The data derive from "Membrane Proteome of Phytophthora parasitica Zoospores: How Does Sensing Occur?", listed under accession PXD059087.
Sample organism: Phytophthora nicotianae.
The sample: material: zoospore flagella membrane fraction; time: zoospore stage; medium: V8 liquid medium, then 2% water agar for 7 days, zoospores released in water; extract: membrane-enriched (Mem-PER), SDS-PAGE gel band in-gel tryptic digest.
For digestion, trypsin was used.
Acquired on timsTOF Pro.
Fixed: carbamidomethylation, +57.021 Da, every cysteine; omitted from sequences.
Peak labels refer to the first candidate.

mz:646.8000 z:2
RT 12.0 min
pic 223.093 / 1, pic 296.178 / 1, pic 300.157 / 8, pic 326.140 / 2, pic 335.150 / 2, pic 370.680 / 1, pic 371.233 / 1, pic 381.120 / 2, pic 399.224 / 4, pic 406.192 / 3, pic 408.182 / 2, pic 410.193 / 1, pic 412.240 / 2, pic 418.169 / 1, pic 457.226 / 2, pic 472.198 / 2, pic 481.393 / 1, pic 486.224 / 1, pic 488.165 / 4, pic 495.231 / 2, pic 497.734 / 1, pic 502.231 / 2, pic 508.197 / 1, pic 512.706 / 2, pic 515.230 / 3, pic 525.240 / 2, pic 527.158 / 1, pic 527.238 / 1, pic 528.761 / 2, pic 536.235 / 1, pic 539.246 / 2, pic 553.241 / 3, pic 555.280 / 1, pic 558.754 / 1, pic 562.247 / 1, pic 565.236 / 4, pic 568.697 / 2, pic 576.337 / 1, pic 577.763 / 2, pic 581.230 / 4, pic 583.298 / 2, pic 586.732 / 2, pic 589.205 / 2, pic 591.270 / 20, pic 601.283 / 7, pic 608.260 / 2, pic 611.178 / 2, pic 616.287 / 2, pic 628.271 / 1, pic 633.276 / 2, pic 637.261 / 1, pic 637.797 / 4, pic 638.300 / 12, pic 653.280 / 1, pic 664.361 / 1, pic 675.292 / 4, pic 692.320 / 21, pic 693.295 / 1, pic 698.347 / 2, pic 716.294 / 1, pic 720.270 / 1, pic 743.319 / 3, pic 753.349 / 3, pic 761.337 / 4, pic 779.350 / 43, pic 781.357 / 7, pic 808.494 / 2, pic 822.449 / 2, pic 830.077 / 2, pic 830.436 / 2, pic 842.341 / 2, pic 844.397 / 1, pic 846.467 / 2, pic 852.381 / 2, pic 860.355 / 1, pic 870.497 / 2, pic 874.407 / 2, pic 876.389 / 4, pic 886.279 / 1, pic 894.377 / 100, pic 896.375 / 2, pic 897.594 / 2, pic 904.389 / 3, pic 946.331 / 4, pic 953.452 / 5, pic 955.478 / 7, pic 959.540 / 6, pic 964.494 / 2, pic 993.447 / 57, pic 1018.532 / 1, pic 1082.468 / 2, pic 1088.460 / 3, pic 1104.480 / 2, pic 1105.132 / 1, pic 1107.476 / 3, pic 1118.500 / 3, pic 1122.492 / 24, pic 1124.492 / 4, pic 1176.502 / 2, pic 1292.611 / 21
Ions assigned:
300.157 b3
335.150 y2
371.233 a4
399.224 b4
406.192 y3
553.241 y10-17(2+)
591.270 y5
601.283 b6
637.797 precursor-18(2+)
675.292 y6-17
692.320 y6
761.337 y7-18
779.350 y7
894.377 y8
993.447 y9
1104.480 y10-18
1122.492 y10
Ranked matches:
1) GLEVDSTNAACR | 0.99
Mass error: +2.2 ppm
Matched intensity: 60%
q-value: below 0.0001
Observed mass: 1291.585 Da
Order taken from the database: G1-L2, N8-A9, C11-R12